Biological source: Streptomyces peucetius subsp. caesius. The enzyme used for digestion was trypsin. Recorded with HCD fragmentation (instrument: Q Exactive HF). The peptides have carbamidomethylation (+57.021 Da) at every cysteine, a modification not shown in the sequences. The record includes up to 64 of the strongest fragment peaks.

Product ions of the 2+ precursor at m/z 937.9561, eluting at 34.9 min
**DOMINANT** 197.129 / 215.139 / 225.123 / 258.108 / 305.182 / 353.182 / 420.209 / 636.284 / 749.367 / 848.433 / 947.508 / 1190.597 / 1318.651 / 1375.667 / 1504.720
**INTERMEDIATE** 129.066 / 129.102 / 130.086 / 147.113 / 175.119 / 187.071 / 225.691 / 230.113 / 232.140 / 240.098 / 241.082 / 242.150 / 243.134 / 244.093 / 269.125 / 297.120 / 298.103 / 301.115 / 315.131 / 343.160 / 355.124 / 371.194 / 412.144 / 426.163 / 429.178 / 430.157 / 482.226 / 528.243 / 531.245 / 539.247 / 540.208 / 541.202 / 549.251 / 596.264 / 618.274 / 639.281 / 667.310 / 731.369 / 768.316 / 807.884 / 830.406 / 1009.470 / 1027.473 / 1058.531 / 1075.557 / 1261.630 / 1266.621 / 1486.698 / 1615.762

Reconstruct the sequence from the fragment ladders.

Given a precursor m/z of 937.9561 and a charge of 2+, the neutral mass equals 1873.898 Da.

y-ion ladder, read starting at the C-terminus, from H2O plus a proton (19.018):
y1 147.113: +128.095 = K
y3 305.182: +158.069 = a gap consistent with A + S, or G + T
y4 420.209: +115.027 = D
y5 549.251: +129.042 = E
y6 636.284: +87.033 = S
y7 749.367: +113.083 = L/I
y8 848.433: +99.066 = V
y9 947.508: +99.075 = V
y10 1075.557: +128.049 = Q
y11 1190.597: +115.040 = D
y12 1261.630: +71.033 = A
y13 1318.651: +57.021 = G
y14 1375.667: +57.016 = G
y15 1504.720: +129.053 = E
What remains between the final y ion and the whole peptide (MH+)? 370.18 = an unassigned stretch

b ions, from the N-terminus, starting at a proton (1.007):
b2 243.134: +242.127 = a gap consistent with E + L/I, or K + N
b3 371.194: +128.060 = Q
b 1027.473: +656.279 = an unassigned stretch

That gives <242.127>QEGGADQVVLSED<158.069>K; these steps do not settle the rest. L = Leu or Ile.

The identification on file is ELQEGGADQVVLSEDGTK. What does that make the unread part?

242.127 Da is EL, whose residues add up to 242.127.
158.069 Da is GT, whose residues add up to 158.069.
Whole peptide: calculated 1873.891 Da, measured 1873.898.

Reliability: confident
Identified fragments:
129.066,internal-GA
129.102,y1-H2O
130.086,y1-NH3
147.113,y1
187.071,internal-EG
215.139,a2
225.123,b2-H2O
230.113,internal-QE-CO
240.098,internal-QE-H2O
242.150,internal-LQ
243.134,b2
244.093,internal-DQ
258.108,internal-QE
297.120,internal-QEG-H2O
301.115,internal-GGAD
305.182,y3
315.131,internal-QEG
343.160,internal-DQV
353.182,b3-H2O
371.194,b3
420.209,y4
482.226,b4-H2O
531.245,y5-H2O
539.247,b5-H2O
549.251,y5
596.264,b6-H2O
618.274,y6-H2O
636.284,y6
667.310,b7-H2O
749.367,y7
807.884,y16-H2O++
848.433,y8
947.508,y9
1009.470,b10-H2O
1027.473,b10
1058.531,y10-NH3
1075.557,y10
1190.597,y11
1261.630,y12
1318.651,y13
1375.667,y14
1486.698,y15-H2O
1504.720,y15
1615.762,y16-NH3